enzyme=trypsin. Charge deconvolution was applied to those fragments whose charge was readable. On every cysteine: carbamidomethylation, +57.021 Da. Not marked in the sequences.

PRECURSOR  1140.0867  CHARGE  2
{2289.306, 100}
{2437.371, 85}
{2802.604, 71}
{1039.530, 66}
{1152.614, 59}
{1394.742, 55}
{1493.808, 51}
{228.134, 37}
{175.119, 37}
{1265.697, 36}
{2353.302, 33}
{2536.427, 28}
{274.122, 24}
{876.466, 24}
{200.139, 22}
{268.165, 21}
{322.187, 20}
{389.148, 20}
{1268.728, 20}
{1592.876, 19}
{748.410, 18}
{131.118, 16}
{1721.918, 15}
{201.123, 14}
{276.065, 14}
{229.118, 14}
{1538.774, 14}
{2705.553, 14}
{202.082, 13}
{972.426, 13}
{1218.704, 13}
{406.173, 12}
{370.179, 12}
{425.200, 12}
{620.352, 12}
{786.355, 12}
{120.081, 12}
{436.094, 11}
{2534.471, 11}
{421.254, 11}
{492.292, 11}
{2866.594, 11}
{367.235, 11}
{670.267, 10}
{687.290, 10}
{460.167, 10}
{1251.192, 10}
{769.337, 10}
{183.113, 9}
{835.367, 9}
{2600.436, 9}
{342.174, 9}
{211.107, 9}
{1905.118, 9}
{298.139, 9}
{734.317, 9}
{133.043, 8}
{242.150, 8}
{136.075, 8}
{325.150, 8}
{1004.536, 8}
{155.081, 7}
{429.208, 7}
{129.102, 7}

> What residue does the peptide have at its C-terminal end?
Arginine (R)

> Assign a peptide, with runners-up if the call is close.
NLNSEEVVEIIYQQQAVFR 99%

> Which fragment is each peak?
* 1039.53 = y8+
* 1152.61 = y9+
* 1394.74 = y11+
* 1493.81 = y12+
* 228.13 = b2+
* 175.12 = y1+
* 1265.70 = y10+
* 876.47 = y7+
* 200.14 = a2+
* 322.19 = y2+
* 1592.88 = y13+
* 748.41 = y6+
* 1721.92 = y14+
* 201.12 = int. EV-CO
* 229.12 = int. EV
* 202.08 = int. NS
* 620.35 = y5+
* 786.36 = b7+
* 120.08 = imm F
* 421.25 = y3+
* 492.29 = y4+
* 670.27 = b6-NH3+
* 687.29 = b6+
* 460.17 = int. NSEE
* 769.34 = b7-NH3+
* 342.17 = b3+
* 211.11 = b2-NH3+
* 136.08 = imm Y
* 325.15 = b3-NH3+
* 429.21 = b4+

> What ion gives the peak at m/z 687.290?
The annotation at m/z 687.290 is b6+, which stands for the first 6 residues (NLNSEE), charge 1+.

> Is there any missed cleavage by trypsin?
There are none.

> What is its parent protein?
Notchless protein homolog 1 (LOC118269117, A0A9R0EKC6, Spodoptera frugiperda), residues 72 to 90; it is shared, with other genes numbering 1.